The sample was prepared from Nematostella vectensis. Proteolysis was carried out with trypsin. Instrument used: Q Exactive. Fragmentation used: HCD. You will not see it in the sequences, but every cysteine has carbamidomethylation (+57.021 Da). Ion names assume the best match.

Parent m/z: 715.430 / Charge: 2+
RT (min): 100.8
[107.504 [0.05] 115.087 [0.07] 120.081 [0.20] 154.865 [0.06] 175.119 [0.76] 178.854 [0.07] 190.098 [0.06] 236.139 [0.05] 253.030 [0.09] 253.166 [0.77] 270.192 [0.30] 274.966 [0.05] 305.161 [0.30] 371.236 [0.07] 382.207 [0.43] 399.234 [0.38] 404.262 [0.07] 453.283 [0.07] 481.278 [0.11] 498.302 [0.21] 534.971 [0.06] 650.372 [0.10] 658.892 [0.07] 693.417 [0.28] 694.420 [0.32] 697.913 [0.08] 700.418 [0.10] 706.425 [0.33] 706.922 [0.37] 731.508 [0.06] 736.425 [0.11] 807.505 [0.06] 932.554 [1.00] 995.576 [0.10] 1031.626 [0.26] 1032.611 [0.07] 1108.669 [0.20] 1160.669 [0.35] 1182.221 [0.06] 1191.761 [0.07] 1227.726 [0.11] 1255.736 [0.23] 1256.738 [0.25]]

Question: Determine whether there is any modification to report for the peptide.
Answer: No, there is none to report.

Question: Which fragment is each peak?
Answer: 175.119 [y1] | 736.425 [y6] | 932.554 [y8] | 1031.626 [y9] | 1160.669 [y10] | 658.892 [y11++] | 270.192 [b2] | 399.234 [b3] | 498.302 [b4] | 694.420 [b6] | 807.505 [b7] | 404.262 [b7++] | 995.576 [b9] | 1108.669 [b10] | 1255.736 [b11] | 305.161 [y2-NH3] | 650.372 [y11-NH3++] | 253.166 [b2-NH3] | 382.207 [b3-NH3] | 481.278 [b4-NH3] | 371.236 [a3] | 706.425 [parent-H2O++] | 706.922 [parent-NH3++] | 120.081 [immonium F] | 1256.738 [b11 13C]

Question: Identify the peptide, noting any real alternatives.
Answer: LREVPVLSTLFR (0.99)

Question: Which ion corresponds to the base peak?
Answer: At m/z 932.554: y8, corresponding to the last 8 residues (PVLSTLFR), charge 1+.

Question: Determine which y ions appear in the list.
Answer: y1, y6, y8, y9, y10 and y11.

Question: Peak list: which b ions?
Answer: b2, b3, b4, b6, b7, b9, b10 and b11.